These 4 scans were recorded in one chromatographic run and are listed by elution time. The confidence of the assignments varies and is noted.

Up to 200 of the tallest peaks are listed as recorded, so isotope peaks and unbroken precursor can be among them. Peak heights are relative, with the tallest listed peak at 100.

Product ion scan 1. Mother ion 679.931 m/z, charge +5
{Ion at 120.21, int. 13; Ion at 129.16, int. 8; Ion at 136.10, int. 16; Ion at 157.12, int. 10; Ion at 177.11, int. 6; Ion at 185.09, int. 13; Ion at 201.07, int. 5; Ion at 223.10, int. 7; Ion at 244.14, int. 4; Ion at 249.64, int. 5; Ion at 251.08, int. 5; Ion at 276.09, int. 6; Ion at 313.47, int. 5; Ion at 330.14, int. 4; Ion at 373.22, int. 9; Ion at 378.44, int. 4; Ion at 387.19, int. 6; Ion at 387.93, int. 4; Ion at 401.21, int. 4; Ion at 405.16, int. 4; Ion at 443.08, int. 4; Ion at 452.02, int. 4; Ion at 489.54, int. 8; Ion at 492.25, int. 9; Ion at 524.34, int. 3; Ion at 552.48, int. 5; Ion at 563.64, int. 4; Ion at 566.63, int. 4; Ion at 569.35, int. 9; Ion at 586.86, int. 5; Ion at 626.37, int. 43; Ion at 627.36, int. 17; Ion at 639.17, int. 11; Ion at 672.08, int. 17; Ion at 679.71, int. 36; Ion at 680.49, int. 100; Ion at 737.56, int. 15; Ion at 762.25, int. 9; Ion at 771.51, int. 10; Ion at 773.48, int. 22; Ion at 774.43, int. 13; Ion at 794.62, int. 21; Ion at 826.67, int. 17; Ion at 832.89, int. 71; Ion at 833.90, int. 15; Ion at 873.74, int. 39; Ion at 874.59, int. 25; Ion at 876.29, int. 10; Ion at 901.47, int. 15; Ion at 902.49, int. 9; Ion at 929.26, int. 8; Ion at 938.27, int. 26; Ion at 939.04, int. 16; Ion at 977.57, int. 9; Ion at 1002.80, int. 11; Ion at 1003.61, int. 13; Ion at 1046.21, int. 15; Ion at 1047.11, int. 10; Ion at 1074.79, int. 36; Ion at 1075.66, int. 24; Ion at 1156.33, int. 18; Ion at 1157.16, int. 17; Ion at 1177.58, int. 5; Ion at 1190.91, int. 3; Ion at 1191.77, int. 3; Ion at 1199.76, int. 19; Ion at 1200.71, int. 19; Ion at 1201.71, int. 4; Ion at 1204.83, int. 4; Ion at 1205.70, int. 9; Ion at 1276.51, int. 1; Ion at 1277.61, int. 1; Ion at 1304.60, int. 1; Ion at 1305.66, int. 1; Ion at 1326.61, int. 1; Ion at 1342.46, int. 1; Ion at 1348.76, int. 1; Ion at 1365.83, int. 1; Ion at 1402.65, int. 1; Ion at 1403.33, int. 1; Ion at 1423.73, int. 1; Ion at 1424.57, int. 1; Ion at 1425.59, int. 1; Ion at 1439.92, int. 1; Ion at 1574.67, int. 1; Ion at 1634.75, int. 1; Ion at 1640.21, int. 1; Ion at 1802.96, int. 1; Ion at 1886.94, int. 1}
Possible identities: not identified
Neutral mass: 3394.619 Da

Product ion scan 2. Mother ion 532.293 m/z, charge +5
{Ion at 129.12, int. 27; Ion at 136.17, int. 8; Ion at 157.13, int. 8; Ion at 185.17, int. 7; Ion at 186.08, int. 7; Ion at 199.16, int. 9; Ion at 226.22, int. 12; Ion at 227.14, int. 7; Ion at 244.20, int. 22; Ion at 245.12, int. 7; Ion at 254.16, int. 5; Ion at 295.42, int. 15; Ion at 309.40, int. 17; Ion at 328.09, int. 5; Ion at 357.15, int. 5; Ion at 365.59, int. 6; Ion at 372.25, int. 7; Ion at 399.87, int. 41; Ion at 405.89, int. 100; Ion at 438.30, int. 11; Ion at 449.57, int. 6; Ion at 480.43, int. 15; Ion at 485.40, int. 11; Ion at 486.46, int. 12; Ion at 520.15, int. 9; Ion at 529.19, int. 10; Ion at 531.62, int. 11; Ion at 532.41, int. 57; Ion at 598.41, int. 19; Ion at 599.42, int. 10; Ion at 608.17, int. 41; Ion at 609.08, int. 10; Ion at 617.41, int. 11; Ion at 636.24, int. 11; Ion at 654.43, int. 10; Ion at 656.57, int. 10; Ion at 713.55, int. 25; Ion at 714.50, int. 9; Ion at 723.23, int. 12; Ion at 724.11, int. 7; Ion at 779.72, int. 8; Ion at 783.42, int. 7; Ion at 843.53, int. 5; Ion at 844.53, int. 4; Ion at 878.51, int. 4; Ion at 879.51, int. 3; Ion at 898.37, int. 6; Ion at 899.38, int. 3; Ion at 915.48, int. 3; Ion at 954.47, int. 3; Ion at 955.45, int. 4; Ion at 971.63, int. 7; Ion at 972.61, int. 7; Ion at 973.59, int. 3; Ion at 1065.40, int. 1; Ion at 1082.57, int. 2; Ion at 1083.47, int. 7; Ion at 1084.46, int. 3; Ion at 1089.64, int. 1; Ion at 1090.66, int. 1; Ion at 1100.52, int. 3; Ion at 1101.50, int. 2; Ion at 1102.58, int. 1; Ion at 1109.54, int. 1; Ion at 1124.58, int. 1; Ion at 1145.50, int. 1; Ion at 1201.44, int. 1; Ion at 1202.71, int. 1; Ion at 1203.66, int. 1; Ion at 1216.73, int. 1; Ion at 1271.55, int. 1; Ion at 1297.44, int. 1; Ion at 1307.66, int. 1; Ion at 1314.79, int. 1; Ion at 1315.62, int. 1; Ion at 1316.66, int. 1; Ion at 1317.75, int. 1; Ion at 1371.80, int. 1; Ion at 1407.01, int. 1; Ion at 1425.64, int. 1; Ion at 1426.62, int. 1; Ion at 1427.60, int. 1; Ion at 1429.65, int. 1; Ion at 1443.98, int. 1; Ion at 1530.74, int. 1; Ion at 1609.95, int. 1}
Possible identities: {"QGLRESEDGQIDDPRILHLIKPK": 0.90}
Theoretical neutral mass: 2656.4297 Da; Share of listed intensity explained: 35%; Bonds covered: 9 of 22; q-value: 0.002; Neutral mass: 2656.429 Da; Order not shown by the fragments: Q1-D8, P14-H18, P22-K23
Fragment annotation: 244.20 (y2), 372.25 (y3), 485.40 (y4), 598.41 (y5), 608.17 (y10^2), 723.23 (y12^2), 779.72 (y13^2), 520.15 (y13^3), 843.53 (y14^2), 915.48 (b8), 1100.52 (b10), 129.12 (y1-18), 226.22 (y2-18), 654.43 (b6-17), 783.42 (b7-17), 898.37 (b8-17), 954.47 (b9-18), 955.45 (b9-17), 1083.47 (b10-17), 713.55 (b13-18^2), 438.30 (b4-17 or y11-18^3), 899.38 (b8-17 iso1), 1084.46 (b10-17 iso1), 1101.50 (b10 iso1)

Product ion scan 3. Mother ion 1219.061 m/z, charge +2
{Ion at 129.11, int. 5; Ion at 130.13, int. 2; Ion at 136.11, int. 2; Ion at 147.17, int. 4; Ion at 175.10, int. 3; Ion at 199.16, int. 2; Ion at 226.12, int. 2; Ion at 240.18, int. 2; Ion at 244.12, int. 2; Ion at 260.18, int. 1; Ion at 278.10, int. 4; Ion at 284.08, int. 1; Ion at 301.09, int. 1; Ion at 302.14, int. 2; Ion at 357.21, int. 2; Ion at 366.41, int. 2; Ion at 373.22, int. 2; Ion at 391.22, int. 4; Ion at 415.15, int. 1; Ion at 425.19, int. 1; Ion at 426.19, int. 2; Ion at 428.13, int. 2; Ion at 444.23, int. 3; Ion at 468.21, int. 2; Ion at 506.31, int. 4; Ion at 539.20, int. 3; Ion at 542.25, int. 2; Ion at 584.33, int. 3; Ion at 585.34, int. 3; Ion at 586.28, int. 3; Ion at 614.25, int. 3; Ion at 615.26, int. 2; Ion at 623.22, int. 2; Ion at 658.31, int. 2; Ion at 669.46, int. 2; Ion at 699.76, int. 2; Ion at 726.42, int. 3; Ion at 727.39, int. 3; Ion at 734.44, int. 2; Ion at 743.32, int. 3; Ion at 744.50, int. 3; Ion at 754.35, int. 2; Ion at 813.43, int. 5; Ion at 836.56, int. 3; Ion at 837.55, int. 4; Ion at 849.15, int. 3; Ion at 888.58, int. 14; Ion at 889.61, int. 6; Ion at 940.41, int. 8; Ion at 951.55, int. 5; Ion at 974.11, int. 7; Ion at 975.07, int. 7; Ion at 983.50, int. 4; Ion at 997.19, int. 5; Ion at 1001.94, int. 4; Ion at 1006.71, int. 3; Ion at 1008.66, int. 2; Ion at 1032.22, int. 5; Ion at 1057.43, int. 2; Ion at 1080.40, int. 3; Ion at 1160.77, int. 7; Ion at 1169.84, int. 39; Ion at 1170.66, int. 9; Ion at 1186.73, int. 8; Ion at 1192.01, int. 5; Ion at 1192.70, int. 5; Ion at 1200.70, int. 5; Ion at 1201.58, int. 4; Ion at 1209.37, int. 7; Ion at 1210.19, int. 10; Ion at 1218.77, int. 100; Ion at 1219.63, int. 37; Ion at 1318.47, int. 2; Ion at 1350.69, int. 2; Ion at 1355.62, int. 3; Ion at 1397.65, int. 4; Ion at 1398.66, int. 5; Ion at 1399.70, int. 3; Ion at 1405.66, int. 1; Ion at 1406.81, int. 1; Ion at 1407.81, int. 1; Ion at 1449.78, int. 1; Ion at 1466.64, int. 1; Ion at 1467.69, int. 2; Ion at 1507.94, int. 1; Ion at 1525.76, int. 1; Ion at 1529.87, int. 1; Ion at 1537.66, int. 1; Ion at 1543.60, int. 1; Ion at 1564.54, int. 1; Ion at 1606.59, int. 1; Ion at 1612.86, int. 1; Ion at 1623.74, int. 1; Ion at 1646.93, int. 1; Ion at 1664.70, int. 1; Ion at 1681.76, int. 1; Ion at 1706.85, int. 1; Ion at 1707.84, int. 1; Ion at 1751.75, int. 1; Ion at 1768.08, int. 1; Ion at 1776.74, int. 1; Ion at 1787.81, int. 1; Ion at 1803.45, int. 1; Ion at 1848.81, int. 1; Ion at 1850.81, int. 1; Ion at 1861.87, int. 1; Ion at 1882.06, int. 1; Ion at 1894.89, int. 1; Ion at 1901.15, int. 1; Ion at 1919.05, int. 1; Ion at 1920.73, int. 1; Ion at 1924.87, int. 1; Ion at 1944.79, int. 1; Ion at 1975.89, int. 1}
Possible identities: no peptide assigned
Neutral mass: 2436.107 Da

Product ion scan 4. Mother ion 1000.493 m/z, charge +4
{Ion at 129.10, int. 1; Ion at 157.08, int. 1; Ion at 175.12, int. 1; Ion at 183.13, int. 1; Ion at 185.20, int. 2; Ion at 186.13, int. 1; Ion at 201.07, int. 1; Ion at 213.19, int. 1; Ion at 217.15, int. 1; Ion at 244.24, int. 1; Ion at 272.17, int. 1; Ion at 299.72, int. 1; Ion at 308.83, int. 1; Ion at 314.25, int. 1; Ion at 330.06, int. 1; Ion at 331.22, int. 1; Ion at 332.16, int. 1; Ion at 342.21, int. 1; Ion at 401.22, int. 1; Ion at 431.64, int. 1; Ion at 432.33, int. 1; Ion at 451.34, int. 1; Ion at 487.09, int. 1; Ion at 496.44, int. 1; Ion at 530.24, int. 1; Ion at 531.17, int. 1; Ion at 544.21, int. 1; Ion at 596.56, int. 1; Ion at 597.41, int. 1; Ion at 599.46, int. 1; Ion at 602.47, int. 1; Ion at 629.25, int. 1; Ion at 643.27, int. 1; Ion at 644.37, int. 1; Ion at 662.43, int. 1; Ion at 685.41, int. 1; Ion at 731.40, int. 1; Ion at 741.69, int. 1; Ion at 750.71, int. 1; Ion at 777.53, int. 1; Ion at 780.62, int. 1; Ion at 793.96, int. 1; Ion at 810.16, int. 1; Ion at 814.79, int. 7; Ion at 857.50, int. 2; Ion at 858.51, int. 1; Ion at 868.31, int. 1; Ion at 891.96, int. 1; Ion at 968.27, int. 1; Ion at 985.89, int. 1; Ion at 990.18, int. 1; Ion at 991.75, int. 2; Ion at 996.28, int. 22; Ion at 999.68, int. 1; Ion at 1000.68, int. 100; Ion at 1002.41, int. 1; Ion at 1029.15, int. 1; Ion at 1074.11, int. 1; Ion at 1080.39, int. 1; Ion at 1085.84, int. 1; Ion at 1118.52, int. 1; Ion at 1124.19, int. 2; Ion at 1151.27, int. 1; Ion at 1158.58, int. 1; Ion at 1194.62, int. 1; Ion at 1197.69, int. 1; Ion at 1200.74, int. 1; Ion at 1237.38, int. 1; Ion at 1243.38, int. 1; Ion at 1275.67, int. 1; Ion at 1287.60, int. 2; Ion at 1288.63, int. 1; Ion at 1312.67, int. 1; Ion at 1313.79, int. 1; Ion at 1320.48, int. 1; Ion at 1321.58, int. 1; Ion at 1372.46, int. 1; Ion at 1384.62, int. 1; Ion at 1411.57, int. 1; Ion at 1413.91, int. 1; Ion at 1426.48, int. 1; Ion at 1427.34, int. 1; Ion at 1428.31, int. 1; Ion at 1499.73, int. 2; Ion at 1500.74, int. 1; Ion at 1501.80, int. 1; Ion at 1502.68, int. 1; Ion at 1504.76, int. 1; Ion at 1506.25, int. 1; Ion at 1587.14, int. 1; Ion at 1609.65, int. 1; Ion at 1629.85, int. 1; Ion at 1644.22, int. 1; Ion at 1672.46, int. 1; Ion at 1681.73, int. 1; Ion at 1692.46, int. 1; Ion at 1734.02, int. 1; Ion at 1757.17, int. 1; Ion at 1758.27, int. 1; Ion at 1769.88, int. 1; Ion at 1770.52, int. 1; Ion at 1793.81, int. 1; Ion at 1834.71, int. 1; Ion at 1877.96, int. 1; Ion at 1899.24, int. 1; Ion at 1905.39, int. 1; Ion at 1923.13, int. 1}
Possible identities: {"NSPMTISRLLLEEDSQSTEPSPGLNSSHKAM[Oxidation]SASKPR": 0.75, "NSPM[Oxidation]TISRLLLEEDSQSTEPSPGLNSSHKAMSASKPR": 0.10}
The doubt is over which residue is modified.
Neutral mass: 3997.943 Da
Fragment annotation, taking the likeliest candidate: 175.12 (y1), 272.17 (y2), 244.24 (y4^2), 991.75 (y9), 644.37 (b6), 1158.58 (b21^2), 1197.69 (y11-18), 990.18 (y19-18^2), 185.20 (b2-17), 996.28 (precursor-18^4)

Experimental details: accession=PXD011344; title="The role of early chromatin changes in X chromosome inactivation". Origin (species): Mus musculus. The study examines the order of chromatin and transcription changes during X chromosome loss of activity, induced by doxycycline-driven Xist expression in female mouse embryonic stem cells. To find HDAC3 interaction partners, anti-FLAG immunoprecipitations from endogenously 3xFLAG-tagged HDAC3 cells were compared with untagged parental cells by label-free mass spectrometry, in five replicates each. Experimental condition: strain: TX1072 female embryonic stem cell line or derived clone; material: embryonic stem cell nuclear extract; extract: anti-FLAG immunoprecipitation, on-bead digest. Proteins were cut into peptides with trypsin. Tandem mass spectra were obtained on Orbitrap Fusion by means of HCD fragmentation. Expect fragment mass errors of up to 0.5 m/z.